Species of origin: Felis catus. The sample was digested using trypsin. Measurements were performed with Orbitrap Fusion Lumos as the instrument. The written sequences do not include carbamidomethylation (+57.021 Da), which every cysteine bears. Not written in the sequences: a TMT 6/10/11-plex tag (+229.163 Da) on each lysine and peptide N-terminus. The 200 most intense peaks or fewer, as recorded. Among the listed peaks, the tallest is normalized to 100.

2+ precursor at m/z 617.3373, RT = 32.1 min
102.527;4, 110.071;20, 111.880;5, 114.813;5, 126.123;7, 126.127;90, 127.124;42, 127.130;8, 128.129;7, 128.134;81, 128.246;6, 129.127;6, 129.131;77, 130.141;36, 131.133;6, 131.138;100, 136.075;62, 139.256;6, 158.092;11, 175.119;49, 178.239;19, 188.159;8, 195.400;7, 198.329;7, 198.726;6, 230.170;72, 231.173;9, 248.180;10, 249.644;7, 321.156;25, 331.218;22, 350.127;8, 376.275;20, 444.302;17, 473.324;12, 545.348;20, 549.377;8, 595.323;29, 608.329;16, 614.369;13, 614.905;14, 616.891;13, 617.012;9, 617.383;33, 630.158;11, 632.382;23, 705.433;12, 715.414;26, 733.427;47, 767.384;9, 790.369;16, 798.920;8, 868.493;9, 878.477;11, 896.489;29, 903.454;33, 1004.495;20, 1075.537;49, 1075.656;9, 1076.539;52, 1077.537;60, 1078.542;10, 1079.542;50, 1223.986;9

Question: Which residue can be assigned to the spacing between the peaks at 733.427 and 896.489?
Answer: A residue mass of 163.063, that of tyrosine (Y), matches the observed gap of 163.062.

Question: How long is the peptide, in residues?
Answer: 8 residues.

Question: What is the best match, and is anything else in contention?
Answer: TITSTYYR, probability 0.99

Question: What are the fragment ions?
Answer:
126.123  reporter ion
126.127  reporter ion
127.124  reporter ion
127.130  reporter ion
128.129  reporter ion
128.134  reporter ion
129.127  reporter ion
129.131  reporter ion
130.141  reporter ion
131.133  reporter ion
131.138  reporter ion
136.075  imm. Y
158.092  y1-NH3
175.119  y1
230.170  cleaved tag
231.173  cleaved tag isotope
321.156  y2-NH3
331.218  b1
444.302  b2
545.348  b3
608.329  prec-H2O(2+)
614.369  b4-H2O
632.382  b4
705.433  a5
715.414  b5-H2O
733.427  b5
790.369  y6
868.493  a6
878.477  b6-H2O
896.489  b6
903.454  y7

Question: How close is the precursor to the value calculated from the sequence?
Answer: The deviation from the calculated m/z of 617.3375 is -0.3 ppm.